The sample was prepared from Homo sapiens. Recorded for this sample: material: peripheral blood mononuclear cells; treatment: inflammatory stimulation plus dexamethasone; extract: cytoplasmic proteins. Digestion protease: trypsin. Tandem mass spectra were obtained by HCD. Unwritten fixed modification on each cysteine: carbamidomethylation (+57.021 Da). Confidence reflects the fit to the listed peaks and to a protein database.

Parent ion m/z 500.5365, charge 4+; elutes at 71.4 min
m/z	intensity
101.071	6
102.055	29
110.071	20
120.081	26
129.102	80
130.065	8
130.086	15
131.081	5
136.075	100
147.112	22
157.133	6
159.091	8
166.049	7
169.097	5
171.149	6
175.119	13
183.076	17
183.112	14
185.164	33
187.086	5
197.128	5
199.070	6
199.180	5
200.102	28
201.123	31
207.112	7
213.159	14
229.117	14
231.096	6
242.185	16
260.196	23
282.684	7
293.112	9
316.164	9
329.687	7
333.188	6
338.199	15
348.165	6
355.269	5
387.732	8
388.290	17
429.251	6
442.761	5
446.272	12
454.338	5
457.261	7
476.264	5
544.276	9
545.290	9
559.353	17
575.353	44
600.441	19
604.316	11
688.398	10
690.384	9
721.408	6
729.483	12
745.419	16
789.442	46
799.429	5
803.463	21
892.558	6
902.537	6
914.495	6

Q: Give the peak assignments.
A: 147.11 = y1, 260.20 = y2, 388.29 = y3, 600.44 = y5, 729.48 = y6, 229.12 = b2, 129.10 = y1-H2O, 130.09 = y1-NH3, 242.19 = y2-H2O, 348.17 = b3-H2O, 476.26 = b4-H2O, 604.32 = b5-H2O, 545.29 = b10-H2O++, 102.06 = a1, 201.12 = a2, 355.27 = int IKL, 454.34 = int VIKL, 101.07 = Imm-Q, 110.07 = Imm-H, 136.08 = Imm-Y

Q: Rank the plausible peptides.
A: EVHKQVVESAYEVIKLK - 99%

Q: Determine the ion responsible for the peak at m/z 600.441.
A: The ion observed at m/z 600.441 is y5. It represents the last 5 residues (VIKLK), charge 1+.

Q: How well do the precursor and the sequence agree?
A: Expected m/z 500.5360; deviation +1.0 ppm.

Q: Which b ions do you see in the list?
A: b2.

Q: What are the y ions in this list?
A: y1, y2, y3, y5 and y6.